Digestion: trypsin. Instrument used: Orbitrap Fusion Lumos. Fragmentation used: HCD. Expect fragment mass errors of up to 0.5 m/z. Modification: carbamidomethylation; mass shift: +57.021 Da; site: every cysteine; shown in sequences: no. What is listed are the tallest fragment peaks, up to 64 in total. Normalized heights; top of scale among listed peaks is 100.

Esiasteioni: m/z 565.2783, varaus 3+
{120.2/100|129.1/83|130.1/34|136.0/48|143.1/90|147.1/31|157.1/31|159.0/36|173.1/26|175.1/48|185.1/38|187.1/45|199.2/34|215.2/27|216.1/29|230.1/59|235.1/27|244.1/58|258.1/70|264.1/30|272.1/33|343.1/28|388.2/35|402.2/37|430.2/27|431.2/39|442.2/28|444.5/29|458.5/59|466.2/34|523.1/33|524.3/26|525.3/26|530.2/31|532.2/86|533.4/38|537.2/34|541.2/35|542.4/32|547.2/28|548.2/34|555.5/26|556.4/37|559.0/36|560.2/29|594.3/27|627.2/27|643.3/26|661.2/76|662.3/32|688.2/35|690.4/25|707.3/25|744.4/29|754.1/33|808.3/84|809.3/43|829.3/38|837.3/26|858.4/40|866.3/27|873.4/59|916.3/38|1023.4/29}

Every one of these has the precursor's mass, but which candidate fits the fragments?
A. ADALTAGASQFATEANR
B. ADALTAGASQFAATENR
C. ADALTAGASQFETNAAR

C

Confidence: firm, 99%
Labelled peaks: 175.1 = y1; 431.2 = y4; 216.1 = y4++; 532.2 = y5; 661.2 = y6; 808.3 = y7; 1023.4 = y9; 548.2 = y10++; 187.1 = b2; 258.1 = b3; 157.1 = y1-H2O; 643.3 = y6-H2O; 525.3 = b6-H2O; 159.0 = a2; 230.1 = a3; 343.1 = a4; 120.2 = imm. F; 533.4 = y5 13C; 809.3 = y7 13C